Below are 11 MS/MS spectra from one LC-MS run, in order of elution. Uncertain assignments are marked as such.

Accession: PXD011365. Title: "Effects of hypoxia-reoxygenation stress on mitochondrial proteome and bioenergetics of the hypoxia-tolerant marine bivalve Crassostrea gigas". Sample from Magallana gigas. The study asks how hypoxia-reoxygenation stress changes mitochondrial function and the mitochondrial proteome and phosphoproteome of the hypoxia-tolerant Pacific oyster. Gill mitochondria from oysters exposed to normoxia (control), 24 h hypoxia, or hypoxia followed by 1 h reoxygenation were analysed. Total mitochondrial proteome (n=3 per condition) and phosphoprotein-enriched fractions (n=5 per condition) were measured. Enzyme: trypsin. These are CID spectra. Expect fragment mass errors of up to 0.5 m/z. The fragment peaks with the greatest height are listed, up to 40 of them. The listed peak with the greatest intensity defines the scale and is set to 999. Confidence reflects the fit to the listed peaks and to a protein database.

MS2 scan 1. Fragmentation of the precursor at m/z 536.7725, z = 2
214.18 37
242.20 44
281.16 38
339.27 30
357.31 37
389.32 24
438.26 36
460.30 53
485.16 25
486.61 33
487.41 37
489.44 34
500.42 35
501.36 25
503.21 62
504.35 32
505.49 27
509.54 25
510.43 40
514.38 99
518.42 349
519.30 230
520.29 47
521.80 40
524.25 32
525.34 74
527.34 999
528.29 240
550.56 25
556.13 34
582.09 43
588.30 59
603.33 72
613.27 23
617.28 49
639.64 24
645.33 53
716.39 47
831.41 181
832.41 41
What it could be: {"[+57.0215]-IADAGQAQNK": "leaning, 70%"}
Matched peaks:
214.18 37 a2
242.20 44 b2
281.16 38 ?
339.27 30 b3-H2O
357.31 37 b3
389.32 24 y3
438.26 36 ?
460.30 53 y4
485.16 25 ?
486.61 33 ?
487.41 37 ?
489.44 34 ?
500.42 35 ?
501.36 25 ?
503.21 62 ?
504.35 32 ?
505.49 27 ?
509.54 25 ?
510.43 40 ?
514.38 99 ?
518.42 349 ?
519.30 230 ?
520.29 47 ?
521.80 40 ?
524.25 32 ?
525.34 74 ?
527.34 999 precursor-H2O^2+
528.29 240 ?
550.56 25 ?
556.13 34 ?
582.09 43 ?
588.30 59 y5
603.33 72 ?
613.27 23 b6
617.28 49 ?
639.64 24 ?
645.33 53 y6
716.39 47 y7
831.41 181 y8
832.41 41 y8 iso1

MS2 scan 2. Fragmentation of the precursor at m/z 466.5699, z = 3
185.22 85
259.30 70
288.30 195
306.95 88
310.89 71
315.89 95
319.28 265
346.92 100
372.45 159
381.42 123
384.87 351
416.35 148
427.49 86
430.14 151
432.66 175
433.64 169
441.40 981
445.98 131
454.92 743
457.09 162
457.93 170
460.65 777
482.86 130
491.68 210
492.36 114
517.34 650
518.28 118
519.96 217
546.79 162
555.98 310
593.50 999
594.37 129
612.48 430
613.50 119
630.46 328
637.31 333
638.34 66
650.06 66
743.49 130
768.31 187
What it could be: {"[+57.0215]-GHQQEMLTQIR": "tentative, 40%", "GH[+57.0215]QQEMLTQIR": "doubtful, 20%", "GHQQE[+57.0215]MLTQIR": "doubtful, 5%"}
Matched peaks for the leading candidate:
185.22 85 ?
259.30 70 y4^2+
288.30 195 y2
306.95 88 ?
310.89 71 ?
315.89 95 y5^2+
319.28 265 b5^2+
346.92 100 ?
372.45 159 y6-H2O^2+
381.42 123 y6^2+
384.87 351 b6^2+
416.35 148 y3
427.49 86 ?
430.14 151 ?
432.66 175 ?
433.64 169 ?
441.40 981 b7^2+
445.98 131 y7^2+
454.92 743 ?
457.09 162 ?
457.93 170 ?
460.65 777 precursor-H2O^3+
482.86 130 b8-H2O^2+
491.68 210 b8^2+
492.36 114 ?
517.34 650 y4
518.28 118 y4 iso1
519.96 217 ?
546.79 162 b9-H2O^2+
555.98 310 b9^2+
593.50 999 ?
594.37 129 ?
612.48 430 b10^2+
613.50 119 ?
630.46 328 y5
637.31 333 b5
638.34 66 b5 iso1
650.06 66 ?
743.49 130 y6-H2O
768.31 187 b6

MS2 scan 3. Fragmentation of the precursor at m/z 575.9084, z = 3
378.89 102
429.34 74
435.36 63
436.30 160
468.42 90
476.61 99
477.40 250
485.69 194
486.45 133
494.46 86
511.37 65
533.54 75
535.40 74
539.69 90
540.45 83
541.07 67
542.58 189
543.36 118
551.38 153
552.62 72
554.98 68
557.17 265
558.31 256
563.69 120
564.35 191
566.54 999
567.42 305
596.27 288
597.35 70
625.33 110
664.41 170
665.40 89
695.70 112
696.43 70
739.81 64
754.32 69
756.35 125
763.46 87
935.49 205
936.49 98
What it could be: {"[+57.0215]-IFHAVEDTC[+57.0215]C[+57.0215]C[+57.0215]TR": "tentative, 50%", "IFH[+57.0215]AVEDTC[+57.0215]C[+57.0215]C[+57.0215]TR": "doubtful, 20%"}
Matched peaks for the leading candidate:
378.89 102 y5^2+
429.34 74 y6^2+
435.36 63 b7^2+
436.30 160 y3
468.42 90 ?
476.61 99 ?
477.40 250 ?
485.69 194 b8^2+
486.45 133 ?
494.46 86 ?
511.37 65 ?
533.54 75 ?
535.40 74 ?
539.69 90 ?
540.45 83 ?
541.07 67 ?
542.58 189 ?
543.36 118 ?
551.38 153 y8^2+
552.62 72 ?
554.98 68 ?
557.17 265 ?
558.31 256 ?
563.69 120 ?
564.35 191 ?
566.54 999 ?
567.42 305 ?
596.27 288 y4
597.35 70 y4 iso1
625.33 110 b5
664.41 170 ?
665.40 89 ?
695.70 112 ?
696.43 70 ?
739.81 64 ?
754.32 69 b6
756.35 125 y5
763.46 87 ?
935.49 205 ?
936.49 98 ?

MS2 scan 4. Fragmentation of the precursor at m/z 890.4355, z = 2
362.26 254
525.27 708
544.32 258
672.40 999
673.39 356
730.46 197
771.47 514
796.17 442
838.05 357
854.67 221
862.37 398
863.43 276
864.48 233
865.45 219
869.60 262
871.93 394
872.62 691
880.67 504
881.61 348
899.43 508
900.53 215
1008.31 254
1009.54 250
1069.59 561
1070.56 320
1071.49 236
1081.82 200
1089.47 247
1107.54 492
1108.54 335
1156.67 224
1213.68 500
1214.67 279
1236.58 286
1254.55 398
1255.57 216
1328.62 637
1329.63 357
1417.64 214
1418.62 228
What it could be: {"STYVDGSGIQVFYTNK as its M+1 isotope": "confident, 99%"}
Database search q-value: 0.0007
Stretches of unproven order: S1-T2, Y3-V4, G8-I9, T14-K16
Matched peaks:
362.26 254 y3
525.27 708 y4
544.32 258 ?
672.40 999 y5
673.39 356 y5 iso1
730.46 197 ?
771.47 514 y6
796.17 442 y14^2+
838.05 357 ?
854.67 221 ?
862.37 398 b9-H2O
863.43 276 b9-H2O iso1
864.48 233 ?
865.45 219 ?
869.60 262 ?
871.93 394 ?
872.62 691 ?
880.67 504 precursor-H2O^2+
881.61 348 ?
899.43 508 y7
900.53 215 y7 iso1
1008.31 254 ?
1009.54 250 ?
1069.59 561 y9
1070.56 320 y9 iso1
1071.49 236 ?
1081.82 200 ?
1089.47 247 b11-H2O
1107.54 492 b11
1108.54 335 b11 iso1
1156.67 224 y10
1213.68 500 y11
1214.67 279 y11 iso1
1236.58 286 b12-H2O
1254.55 398 b12
1255.57 216 b12 iso1
1328.62 637 y12
1329.63 357 y12 iso1
1417.64 214 b13
1418.62 228 b13 iso1

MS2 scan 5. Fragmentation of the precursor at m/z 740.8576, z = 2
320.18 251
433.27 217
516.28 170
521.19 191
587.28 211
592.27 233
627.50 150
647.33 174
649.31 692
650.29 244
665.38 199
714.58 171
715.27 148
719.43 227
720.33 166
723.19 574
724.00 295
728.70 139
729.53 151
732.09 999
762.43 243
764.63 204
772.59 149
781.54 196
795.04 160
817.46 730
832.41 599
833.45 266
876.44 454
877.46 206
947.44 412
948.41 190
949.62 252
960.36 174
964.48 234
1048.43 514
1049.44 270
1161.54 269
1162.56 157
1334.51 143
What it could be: {"[+57.0215]-FDLTANLGADC[+57.0215]VK": "leaning, 65%", "FD[+57.0215]LTANLGADC[+57.0215]VK": "doubtful, 5%"}
Matched peaks for the leading candidate:
320.18 251 b2
433.27 217 b3
516.28 170 b4-H2O
521.19 191 y4
587.28 211 b5-H2O
592.27 233 y5
627.50 150 ?
647.33 174 ?
649.31 692 y6
650.29 244 y6 iso1
665.38 199 ?
714.58 171 ?
715.27 148 ?
719.43 227 b6
720.33 166 ?
723.19 574 ?
724.00 295 ?
728.70 139 ?
729.53 151 ?
732.09 999 precursor-H2O^2+
762.43 243 y7
764.63 204 ?
772.59 149 ?
781.54 196 ?
795.04 160 ?
817.46 730 ?
832.41 599 b7
833.45 266 b7 iso1
876.44 454 y8
877.46 206 y8 iso1
947.44 412 y9
948.41 190 y9 iso1
949.62 252 ?
960.36 174 b9
964.48 234 ?
1048.43 514 y10
1049.44 270 y10 iso1
1161.54 269 y11
1162.56 157 y11 iso1
1334.51 143 b12

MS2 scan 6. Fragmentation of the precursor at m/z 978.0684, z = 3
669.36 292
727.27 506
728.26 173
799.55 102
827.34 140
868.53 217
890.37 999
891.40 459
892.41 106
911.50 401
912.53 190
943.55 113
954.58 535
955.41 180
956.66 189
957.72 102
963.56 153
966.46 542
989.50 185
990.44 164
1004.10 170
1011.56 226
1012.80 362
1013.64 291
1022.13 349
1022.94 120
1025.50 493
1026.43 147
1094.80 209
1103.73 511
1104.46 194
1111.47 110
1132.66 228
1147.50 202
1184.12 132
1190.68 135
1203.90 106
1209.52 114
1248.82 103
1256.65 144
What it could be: {"HDATMIEINPMSESNDGTVYC[+71.0371]MDC[+57.0215]K": "tentative, 40%"}
Matched peaks:
669.36 292 b6
727.27 506 y5
728.26 173 y5 iso1
799.55 102 ?
827.34 140 ?
868.53 217 ?
890.37 999 y6
891.40 459 y6 iso1
892.41 106 ?
911.50 401 b8
912.53 190 b8 iso1
943.55 113 ?
954.58 535 y16^2+
955.41 180 ?
956.66 189 ?
957.72 102 ?
963.56 153 b18-H2O^2+
966.46 542 ?
989.50 185 y7
990.44 164 ?
1004.10 170 ?
1011.56 226 y17^2+
1012.80 362 ?
1013.64 291 ?
1022.13 349 b19^2+
1022.94 120 ?
1025.50 493 b9
1026.43 147 b9 iso1
1094.80 209 ?
1103.73 511 b20^2+
1104.46 194 ?
1111.47 110 ?
1132.66 228 y19^2+
1147.50 202 y9
1184.12 132 ?
1190.68 135 b21^2+
1203.90 106 ?
1209.52 114 ?
1248.82 103 ?
1256.65 144 ?

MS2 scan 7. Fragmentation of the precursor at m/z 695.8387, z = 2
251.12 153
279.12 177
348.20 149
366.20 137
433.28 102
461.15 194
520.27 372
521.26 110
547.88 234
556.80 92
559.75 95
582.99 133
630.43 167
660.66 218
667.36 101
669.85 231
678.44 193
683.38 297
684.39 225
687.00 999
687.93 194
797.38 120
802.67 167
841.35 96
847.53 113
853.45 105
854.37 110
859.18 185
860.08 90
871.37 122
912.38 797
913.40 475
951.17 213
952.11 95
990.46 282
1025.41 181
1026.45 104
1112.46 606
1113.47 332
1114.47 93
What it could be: {"MFSLN[+0.9840]NYPYIK": "fairly confident, 90%", "MFSLNN[+0.9840]YPYIK": "doubtful, 5%"}
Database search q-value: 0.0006
Stretches of unproven order: P8-K11
Matched peaks for the leading candidate:
251.12 153 a2
279.12 177 b2
348.20 149 ?
366.20 137 b3
433.28 102 ?
461.15 194 b4-H2O
520.27 372 y4
521.26 110 y4 iso1
547.88 234 ?
556.80 92 y9^2+
559.75 95 ?
582.99 133 ?
630.43 167 y10^2+
660.66 218 ?
667.36 101 ?
669.85 231 ?
678.44 193 ?
683.38 297 y5
684.39 225 ?
687.00 999 precursor-H2O^2+
687.93 194 ?
797.38 120 y6
802.67 167 ?
841.35 96 ?
847.53 113 ?
853.45 105 ?
854.37 110 b7-NH3
859.18 185 ?
860.08 90 ?
871.37 122 b7
912.38 797 y7
913.40 475 y7 iso1
951.17 213 ?
952.11 95 ?
990.46 282 ?
1025.41 181 y8
1026.45 104 y8 iso1
1112.46 606 y9
1113.47 332 y9 iso1
1114.47 93 ?

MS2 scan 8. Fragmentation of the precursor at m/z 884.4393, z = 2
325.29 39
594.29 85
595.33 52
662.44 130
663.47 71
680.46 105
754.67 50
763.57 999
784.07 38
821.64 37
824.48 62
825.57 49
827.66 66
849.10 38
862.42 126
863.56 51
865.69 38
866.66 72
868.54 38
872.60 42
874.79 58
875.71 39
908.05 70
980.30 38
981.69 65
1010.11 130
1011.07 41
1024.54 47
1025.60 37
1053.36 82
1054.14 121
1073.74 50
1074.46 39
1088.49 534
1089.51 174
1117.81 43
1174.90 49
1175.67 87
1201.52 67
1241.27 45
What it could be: {"EIPLNLPEPEC[+71.0371]WTR": "doubtful, 35%"}
Matched peaks:
325.29 39 ?
594.29 85 ?
595.33 52 ?
662.44 130 b6-H2O
663.47 71 ?
680.46 105 b6
754.67 50 ?
763.57 999 y12^2+
784.07 38 ?
821.64 37 ?
824.48 62 ?
825.57 49 ?
827.66 66 ?
849.10 38 ?
862.42 126 y6
863.56 51 y6 iso1
865.69 38 ?
866.66 72 ?
868.54 38 ?
872.60 42 ?
874.79 58 ?
875.71 39 ?
908.05 70 ?
980.30 38 ?
981.69 65 ?
1010.11 130 ?
1011.07 41 ?
1024.54 47 ?
1025.60 37 ?
1053.36 82 ?
1054.14 121 ?
1073.74 50 ?
1074.46 39 ?
1088.49 534 y8
1089.51 174 y8 iso1
1117.81 43 ?
1174.90 49 ?
1175.67 87 ?
1201.52 67 y9
1241.27 45 ?

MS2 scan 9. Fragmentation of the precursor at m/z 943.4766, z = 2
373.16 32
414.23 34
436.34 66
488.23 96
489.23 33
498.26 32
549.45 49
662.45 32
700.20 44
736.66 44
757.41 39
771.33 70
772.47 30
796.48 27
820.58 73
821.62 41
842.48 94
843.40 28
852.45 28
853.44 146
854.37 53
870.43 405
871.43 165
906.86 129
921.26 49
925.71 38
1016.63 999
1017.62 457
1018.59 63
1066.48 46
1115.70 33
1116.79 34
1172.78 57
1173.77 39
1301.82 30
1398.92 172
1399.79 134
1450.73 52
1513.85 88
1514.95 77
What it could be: {"[+57.0215]-WEDPEGVPVSALIFGGR": "leaning, 75%"}
Matched peaks:
373.16 32 b2
414.23 34 ?
436.34 66 y4
488.23 96 b3
489.23 33 b3 iso1
498.26 32 ?
549.45 49 y5
662.45 32 y6
700.20 44 ?
736.66 44 ?
757.41 39 y15^2+
771.33 70 b6
772.47 30 b6 iso1
796.48 27 ?
820.58 73 y8
821.62 41 y8 iso1
842.48 94 a7
843.40 28 ?
852.45 28 b7-H2O
853.44 146 b7-NH3
854.37 53 b7-NH3 iso1
870.43 405 b7
871.43 165 b7 iso1
906.86 129 ?
921.26 49 ?
925.71 38 ?
1016.63 999 y10
1017.62 457 y10 iso1
1018.59 63 ?
1066.48 46 b9
1115.70 33 y11
1116.79 34 ?
1172.78 57 y12
1173.77 39 y12 iso1
1301.82 30 y13
1398.92 172 y14
1399.79 134 y14 iso1
1450.73 52 b13
1513.85 88 y15
1514.95 77 y15 iso1

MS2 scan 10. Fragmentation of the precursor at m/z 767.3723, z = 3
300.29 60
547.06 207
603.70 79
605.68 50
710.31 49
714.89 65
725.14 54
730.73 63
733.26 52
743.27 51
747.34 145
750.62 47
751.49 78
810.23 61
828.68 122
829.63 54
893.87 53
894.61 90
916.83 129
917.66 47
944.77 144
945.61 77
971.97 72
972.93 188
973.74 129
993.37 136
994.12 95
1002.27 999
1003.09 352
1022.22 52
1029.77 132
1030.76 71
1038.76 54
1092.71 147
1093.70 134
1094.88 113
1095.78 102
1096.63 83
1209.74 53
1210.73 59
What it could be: {"LEDMNTC[+57.0215]ND[+14.0157]LIAKHGTGLQR": "doubtful, 25%", "LEDMNTC[+57.0215]NDLIAK[+14.0157]HGTGLQR": "doubtful, 10%", "MLEDDRMEEEQAIKQAHVK": "doubtful, 5%"}
Matched peaks for the leading candidate:
300.29 60 ?
547.06 207 ?
603.70 79 ?
605.68 50 ?
710.31 49 ?
714.89 65 ?
725.14 54 ?
730.73 63 ?
733.26 52 ?
743.27 51 ?
747.34 145 ?
750.62 47 ?
751.49 78 y7-NH3
810.23 61 ?
828.68 122 ?
829.63 54 ?
893.87 53 ?
894.61 90 ?
916.83 129 ?
917.66 47 ?
944.77 144 ?
945.61 77 ?
971.97 72 y17^2+
972.93 188 ?
973.74 129 ?
993.37 136 ?
994.12 95 ?
1002.27 999 ?
1003.09 352 ?
1022.22 52 ?
1029.77 132 y18^2+
1030.76 71 ?
1038.76 54 ?
1092.71 147 ?
1093.70 134 ?
1094.88 113 ?
1095.78 102 ?
1096.63 83 ?
1209.74 53 ?
1210.73 59 ?

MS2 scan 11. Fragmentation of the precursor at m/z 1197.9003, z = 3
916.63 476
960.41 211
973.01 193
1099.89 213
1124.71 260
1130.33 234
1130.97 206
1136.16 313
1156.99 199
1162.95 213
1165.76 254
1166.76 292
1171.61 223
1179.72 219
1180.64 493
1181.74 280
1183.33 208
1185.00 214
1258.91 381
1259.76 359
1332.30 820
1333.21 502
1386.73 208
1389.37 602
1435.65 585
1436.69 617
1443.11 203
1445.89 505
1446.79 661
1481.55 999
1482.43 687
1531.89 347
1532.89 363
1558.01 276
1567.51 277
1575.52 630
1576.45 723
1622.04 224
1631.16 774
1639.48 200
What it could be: {"NAQQSTAN[+0.9840]LFDDLDIISEDTESEPLLTPDDKR": "doubtful, 15%", "N[+0.9840]AQQSTANLFDDLDIISEDTESEPLLTPDDKR": "doubtful, 15%", "NAQ[+0.9840]QSTANLFDDLDIISEDTESEPLLTPDDKR": "doubtful, 5%"}
Matched peaks for the leading candidate:
916.63 476 y16^2+
960.41 211 ?
973.01 193 y17^2+
1099.89 213 ?
1124.71 260 ?
1130.33 234 ?
1130.97 206 ?
1136.16 313 ?
1156.99 199 ?
1162.95 213 ?
1165.76 254 y10-H2O
1166.76 292 ?
1171.61 223 ?
1179.72 219 ?
1180.64 493 ?
1181.74 280 ?
1183.33 208 ?
1185.00 214 ?
1258.91 381 y22^2+
1259.76 359 ?
1332.30 820 y23^2+
1333.21 502 ?
1386.73 208 ?
1389.37 602 ?
1435.65 585 ?
1436.69 617 ?
1443.11 203 ?
1445.89 505 ?
1446.79 661 ?
1481.55 999 b27^2+ or y26^2+
1482.43 687 ?
1531.89 347 ?
1532.89 363 ?
1558.01 276 ?
1567.51 277 ?
1575.52 630 y28^2+
1576.45 723 ?
1622.04 224 ?
1631.16 774 ?
1639.48 200 ?